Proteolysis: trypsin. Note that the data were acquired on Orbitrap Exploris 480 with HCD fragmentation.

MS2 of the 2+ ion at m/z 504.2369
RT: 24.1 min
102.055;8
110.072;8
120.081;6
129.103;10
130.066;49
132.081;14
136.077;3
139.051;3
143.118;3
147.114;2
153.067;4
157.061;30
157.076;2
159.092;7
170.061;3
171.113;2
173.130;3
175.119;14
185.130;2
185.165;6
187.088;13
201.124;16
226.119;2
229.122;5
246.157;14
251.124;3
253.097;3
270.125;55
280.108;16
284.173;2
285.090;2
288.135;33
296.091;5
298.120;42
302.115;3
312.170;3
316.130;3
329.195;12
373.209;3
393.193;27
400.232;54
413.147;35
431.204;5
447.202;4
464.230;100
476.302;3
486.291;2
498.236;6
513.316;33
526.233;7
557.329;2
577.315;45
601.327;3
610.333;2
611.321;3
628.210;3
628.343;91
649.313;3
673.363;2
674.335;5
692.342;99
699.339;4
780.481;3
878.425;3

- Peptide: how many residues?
  A total of 8 residues.

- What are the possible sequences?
  EWDLAM[Oxidation]AR (high)

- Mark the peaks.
  y4+: 464.230
y6+: 692.342
y6-CH4SO+: 628.343
y4-CH4SO+: 400.232
y5+: 577.315
b2-H2O+: 298.120
b3-H2O+: 413.147
y5-CH4SO+: 513.316
a2+: 288.135
y3+: 393.193
y1+: 175.119
y2+: 246.157
y3-CH4SO+: 329.195
a1+: 102.055
immonium W: 159.092
b4-H2O+: 526.233
y7-NH3++: 431.204
y6-H2O+: 674.335
y4-NH3+: 447.202
internal WD: 302.115
b2+: 316.130
y7+: 878.425
internal LA: 185.130

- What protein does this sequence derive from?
  Phosphomethylpyrimidine synthase (thiC, A0A1M6JLY2, Desulfofundulus thermosubterraneus), residues 367 to 374.